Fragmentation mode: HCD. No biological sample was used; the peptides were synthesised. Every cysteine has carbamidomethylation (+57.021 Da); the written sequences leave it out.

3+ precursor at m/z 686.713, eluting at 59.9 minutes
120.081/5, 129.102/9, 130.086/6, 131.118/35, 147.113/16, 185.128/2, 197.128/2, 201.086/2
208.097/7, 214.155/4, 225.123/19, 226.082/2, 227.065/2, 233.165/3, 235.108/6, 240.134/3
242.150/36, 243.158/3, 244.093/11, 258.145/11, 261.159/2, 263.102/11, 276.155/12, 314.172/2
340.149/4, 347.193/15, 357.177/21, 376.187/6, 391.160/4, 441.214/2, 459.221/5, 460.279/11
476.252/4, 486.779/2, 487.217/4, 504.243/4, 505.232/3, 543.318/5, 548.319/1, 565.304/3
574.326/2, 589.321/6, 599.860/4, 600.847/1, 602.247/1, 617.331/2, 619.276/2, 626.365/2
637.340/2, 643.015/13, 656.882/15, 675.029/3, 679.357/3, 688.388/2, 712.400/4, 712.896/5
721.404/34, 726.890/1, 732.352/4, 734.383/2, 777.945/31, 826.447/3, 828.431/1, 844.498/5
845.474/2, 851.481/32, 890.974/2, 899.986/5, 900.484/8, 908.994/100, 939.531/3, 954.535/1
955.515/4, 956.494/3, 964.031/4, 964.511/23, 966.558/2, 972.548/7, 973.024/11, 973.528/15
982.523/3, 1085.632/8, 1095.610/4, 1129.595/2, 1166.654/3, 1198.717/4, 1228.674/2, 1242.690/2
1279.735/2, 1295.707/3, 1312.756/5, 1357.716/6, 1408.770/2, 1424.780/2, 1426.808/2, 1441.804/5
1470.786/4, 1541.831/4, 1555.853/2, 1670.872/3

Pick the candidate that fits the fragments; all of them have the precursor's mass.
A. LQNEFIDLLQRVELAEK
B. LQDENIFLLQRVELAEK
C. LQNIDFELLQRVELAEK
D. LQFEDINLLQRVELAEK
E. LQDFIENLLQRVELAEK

E = LQDFIENLLQRVELAEK. b and y ion matches: 18 for A, 19 for B, 17 for C, 19 for D and 24 for E.

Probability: 0.99
Matched peaks: 120.081 Imm-F; 129.102 y1-H2O; 130.086 y1-NH3; 147.113 y1; 185.128 internal LA; 201.086 internal AE; 214.155 a2; 225.123 b2-NH3; 233.165 internal FI-CO; 235.108 internal DF-CO; 242.150 b2; 244.093 internal QD; 258.145 y2-H2O; 261.159 internal FI; 263.102 internal DF; 276.155 y2; 314.172 internal ELA; 340.149 b3-NH3; 347.193 y3; 357.177 b3; 376.187 internal DFI; 391.160 internal QDF; 460.279 y4; 476.252 a4; 486.779 y8^2; 487.217 b4-NH3; 504.243 b4; 505.232 internal DFIE; 543.318 y9^2; 589.321 y5; 599.860 y10^2; 617.331 b5; 656.882 y11^2; 688.388 y6; 712.400 y12-H2O^2; 712.896 y12-NH3^2; 721.404 y12^2; 726.890 b12-NH3^2; 777.945 y13^2; 851.481 y14^2; 899.986 y15-H2O^2; 900.484 y15-NH3^2; 908.994 y15^2; 954.535 y8-H2O; 955.515 y8-NH3; 964.511 y16-NH3^2; 972.548 y8; 973.024 y16^2; 973.528 y16^2+i; 1085.632 y9; 1198.717 y10; 1312.756 y11; 1424.780 y12-NH3; 1441.804 y12